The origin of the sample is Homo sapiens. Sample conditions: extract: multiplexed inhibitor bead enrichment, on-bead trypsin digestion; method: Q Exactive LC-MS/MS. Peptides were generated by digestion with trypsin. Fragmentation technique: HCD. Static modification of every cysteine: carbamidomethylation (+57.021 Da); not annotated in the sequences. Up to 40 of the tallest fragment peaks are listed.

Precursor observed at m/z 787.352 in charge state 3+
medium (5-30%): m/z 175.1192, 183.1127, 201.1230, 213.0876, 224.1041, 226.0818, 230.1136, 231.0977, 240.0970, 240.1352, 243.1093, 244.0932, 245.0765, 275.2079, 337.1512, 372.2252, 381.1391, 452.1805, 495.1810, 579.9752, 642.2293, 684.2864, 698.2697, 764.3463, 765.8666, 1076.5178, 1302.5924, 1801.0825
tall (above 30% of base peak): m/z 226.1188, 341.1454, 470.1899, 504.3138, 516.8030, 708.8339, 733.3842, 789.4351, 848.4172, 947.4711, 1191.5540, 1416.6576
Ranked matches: {"EGTENQGVEPQDEVDGGDTQKK": "highly likely"}
Molecular formula: C94H150N28O43; Cleavages seen: 8 of 21; Species: Homo sapiens
Peak annotations: 275.2079 is y2, 504.3138 is y4, 733.3842 is y7, 848.4172 is y8, 947.4711 is y9, 1076.5178 is y10, 1191.5540 is y11, 1416.6576 is y13, 708.8339 is y13 2+, 1302.5924 is y12-NH3, 764.3463 is y14-H2O 2+, 642.2293 is b6-NH3, 698.2697 is b7-H2O, 213.0876 is internal TE-H2O, 226.0818 is internal EN-H2O, 226.1188 is internal PQ, 230.1136 is internal TQ, 231.0977 is internal TE, 243.1093 is internal NQ, 244.0932 is internal EN, 245.0765 is internal DE, 341.1454 is internal PQD, 470.1899 is internal EPQD, 684.2864 is internal PQDEVD